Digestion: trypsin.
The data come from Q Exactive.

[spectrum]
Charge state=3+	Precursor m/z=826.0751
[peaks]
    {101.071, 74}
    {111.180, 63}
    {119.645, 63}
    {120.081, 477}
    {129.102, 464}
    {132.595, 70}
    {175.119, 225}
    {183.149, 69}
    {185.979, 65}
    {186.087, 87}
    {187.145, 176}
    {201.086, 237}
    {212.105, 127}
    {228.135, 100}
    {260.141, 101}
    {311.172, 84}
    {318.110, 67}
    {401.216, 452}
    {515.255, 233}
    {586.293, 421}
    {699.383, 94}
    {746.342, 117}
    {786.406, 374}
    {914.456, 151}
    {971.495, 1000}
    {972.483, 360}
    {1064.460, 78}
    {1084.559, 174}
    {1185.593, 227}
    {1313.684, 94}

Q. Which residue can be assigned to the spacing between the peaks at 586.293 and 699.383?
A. The observed gap, 113.090, agrees with the residue mass of leucine or isoleucine (L/I), 113.084.

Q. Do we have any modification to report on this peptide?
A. No.

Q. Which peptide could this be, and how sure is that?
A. MKQAEAEEFVQTLGQSLANPER
Estimated confidence: confident

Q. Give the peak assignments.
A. 175.119 -> y1, 401.216 -> y3, 515.255 -> y4, 586.293 -> y5, 699.383 -> y6, 786.406 -> y7, 914.456 -> y8, 971.495 -> y9, 1084.559 -> y10, 1313.684 -> y12, 260.141 -> b2, 1064.460 -> b9, 972.483 -> b18-H2O++, 186.087 -> GQ internal, 201.086 -> AE internal, 228.135 -> VQ internal, 101.071 -> imm Q, 120.081 -> imm F

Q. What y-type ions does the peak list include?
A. y1, y3, y4, y5, y6, y7, y8, y9, y10 and y12.

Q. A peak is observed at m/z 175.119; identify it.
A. m/z 175.119 = y1; the last residue (R), charge 1+.

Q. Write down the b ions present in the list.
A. b2 and b9.

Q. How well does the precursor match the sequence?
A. The theoretical value, m/z 826.0761, yields a relative error of -1.2 ppm.